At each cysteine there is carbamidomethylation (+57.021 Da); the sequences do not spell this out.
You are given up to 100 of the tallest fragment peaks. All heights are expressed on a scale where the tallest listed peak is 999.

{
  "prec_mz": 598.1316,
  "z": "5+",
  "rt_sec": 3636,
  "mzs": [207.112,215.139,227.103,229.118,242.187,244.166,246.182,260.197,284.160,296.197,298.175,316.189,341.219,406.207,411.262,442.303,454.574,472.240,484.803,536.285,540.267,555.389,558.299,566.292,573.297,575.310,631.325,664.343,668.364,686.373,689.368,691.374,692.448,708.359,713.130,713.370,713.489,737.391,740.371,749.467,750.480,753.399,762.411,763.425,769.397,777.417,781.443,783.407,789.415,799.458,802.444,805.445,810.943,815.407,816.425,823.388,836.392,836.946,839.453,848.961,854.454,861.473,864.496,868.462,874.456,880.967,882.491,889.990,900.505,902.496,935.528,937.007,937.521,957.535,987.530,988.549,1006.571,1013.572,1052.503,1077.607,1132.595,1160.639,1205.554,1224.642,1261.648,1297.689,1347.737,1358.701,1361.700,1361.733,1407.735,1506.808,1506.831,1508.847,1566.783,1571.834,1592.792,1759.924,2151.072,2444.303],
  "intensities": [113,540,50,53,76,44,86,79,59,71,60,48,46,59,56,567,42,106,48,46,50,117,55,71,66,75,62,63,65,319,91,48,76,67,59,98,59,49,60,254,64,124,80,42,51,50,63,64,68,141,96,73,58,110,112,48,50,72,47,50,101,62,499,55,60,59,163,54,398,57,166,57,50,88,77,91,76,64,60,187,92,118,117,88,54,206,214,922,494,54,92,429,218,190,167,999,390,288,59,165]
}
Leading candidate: TLTIIKDDITLSTPLHM[Oxidation]AAAN[Deamidated]GHLPVVK 0.99
Modifications: oxidation on M17 and deamidation on N21
Error: +0.2 ppm
Matched intensity: 44%
Cleavages seen: 19 of 27
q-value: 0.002
From protein: Uncharacterized protein (CAALFM_C704140CA, A0A1D8PRI6)
Position in protein: 41-68
Protein's organism: Candida albicans
Observed mass: 2985.622 Da
Order not fixed by the main ion series: T1-L2, I4-D8, P14-L15, P25-V26, V27-K28
Explained peaks: 1571.834 [y15] | 442.303 [y4] | 215.139 [b2] | 864.496 [y8] | 1361.700 [y13] | 900.505 [b8] | 1759.924 [y17] | 749.467 [y7] | 1077.607 [y11] | 935.528 [y9] | 882.491 [b8-H2O] | 1160.639 [y12-CH4SO] | 555.389 [y5] | 472.240 [int. IKDD] | 1224.642 [y12] | 246.182 [y2] | 987.530 [y19²⁺] | 692.448 [y6] | 242.187 [int. IK] | 1006.571 [y10] | 836.946 [y16²⁺] | 296.197 [int. PVV] | 298.175 [b3-H2O] | 937.007 [y18²⁺] | 411.262 [b4-H2O] | 558.299 [y16³⁺] | 229.118 [int. DI] | 316.189 [b3] | 454.574 [y13³⁺]

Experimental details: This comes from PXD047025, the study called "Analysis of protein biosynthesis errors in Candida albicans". Sample: Candida albicans. Conditions of this sample: strain: T0; genotype: wild type; material: cells; medium: YPD; time: exponential phase (OD 1.0-1.5). The protease used was trypsin. The instrument in this experiment was Q Exactive.